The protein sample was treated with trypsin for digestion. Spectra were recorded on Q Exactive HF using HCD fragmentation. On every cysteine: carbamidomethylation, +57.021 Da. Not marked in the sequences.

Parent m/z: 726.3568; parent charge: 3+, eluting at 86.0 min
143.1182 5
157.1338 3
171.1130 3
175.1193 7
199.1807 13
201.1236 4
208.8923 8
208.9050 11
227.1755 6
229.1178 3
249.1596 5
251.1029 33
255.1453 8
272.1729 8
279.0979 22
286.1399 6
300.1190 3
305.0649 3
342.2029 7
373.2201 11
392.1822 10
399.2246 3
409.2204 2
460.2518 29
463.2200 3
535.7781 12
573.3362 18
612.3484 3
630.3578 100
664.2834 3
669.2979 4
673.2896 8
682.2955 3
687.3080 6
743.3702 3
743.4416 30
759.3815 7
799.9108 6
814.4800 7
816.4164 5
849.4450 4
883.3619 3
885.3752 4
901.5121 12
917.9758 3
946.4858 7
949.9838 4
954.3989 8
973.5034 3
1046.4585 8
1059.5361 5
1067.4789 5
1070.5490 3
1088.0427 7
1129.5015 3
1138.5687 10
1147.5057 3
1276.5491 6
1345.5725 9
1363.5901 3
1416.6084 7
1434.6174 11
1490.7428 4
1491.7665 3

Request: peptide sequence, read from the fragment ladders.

With m/z 726.3568 and charge 3+, the precursor has a neutral mass of 2176.049 Da.

Beginning at water plus a proton (19.018), read the y ions from the C-terminus:
y1 175.1193: +156.1015 = R
y2 272.1729: +97.0536 = P
y3 373.2201: +101.0472 = T
y4 460.2518: +87.0317 = S
y5 573.3362: +113.0844 = L/I
y6 630.3578: +57.0216 = G
y7 743.4416: +113.0838 = L/I
y8 814.4800: +71.0384 = A
y9 901.5121: +87.0321 = S
y? 1490.7428: +589.2307 = an open gap
Beyond the last y ion, up to the whole peptide (MH+): 686.31 = an open gap

Stepping through the b ions from the N-terminus, beginning from a proton (1.007):
b2 279.0979: +278.0906 = perhaps D + Y, or F + M, or M + M(+15.99) (order unknown)
b3 392.1822: +113.0843 = L/I
b4 463.2200: +71.0378 = A
b6 687.3080: +224.0880 = perhaps H + S (order unknown)
b? 1046.4585: +359.1505 = an open gap
b? 1147.5057: +101.0472 = T
b? 1276.5491: +129.0434 = E
b? 1363.5901: +87.0410 = S
b? 1434.6174: +71.0273 = A

Partial sequence: {278.0906}LA{224.0880}{359.1505}TESALGLSTPR. L stands for leucine or isoleucine, which have the same mass.

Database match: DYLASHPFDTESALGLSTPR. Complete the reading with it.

Gap 278.0906 -> DY (278.090)
Gap 224.0880 -> SH (224.091)
Gap 359.1505 -> PFD (359.148)
Calculated mass 2176.044 Da; observed 2176.049 Da.

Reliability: very high
Annotation:
m/z 143.1182: int. LG-CO
m/z 171.1130: int. LG
m/z 175.1193: y1
m/z 201.1236: int. LS
m/z 251.1029: a2
m/z 255.1453: y2-NH3
m/z 272.1729: y2
m/z 279.0979: b2
m/z 286.1399: int. STP
m/z 373.2201: y3
m/z 392.1822: b3
m/z 399.2246: int. LSTP
m/z 409.2204: int. LASH
m/z 460.2518: y4
m/z 463.2200: b4
m/z 573.3362: y5
m/z 612.3484: y6-H2O
m/z 630.3578: y6
m/z 669.2979: b6-H2O
m/z 673.2896: b12-H2O^2
m/z 682.2955: b12^2
m/z 687.3080: b6
m/z 743.4416: y7
m/z 814.4800: y8
m/z 901.5121: y9
m/z 949.9838: y18^2
m/z 1046.4585: b9
m/z 1129.5015: b10-H2O
m/z 1147.5057: b10
m/z 1276.5491: b11
m/z 1345.5725: b12-H2O
m/z 1363.5901: b12
m/z 1416.6084: b13-H2O
m/z 1434.6174: b13
m/z 1490.7428: y14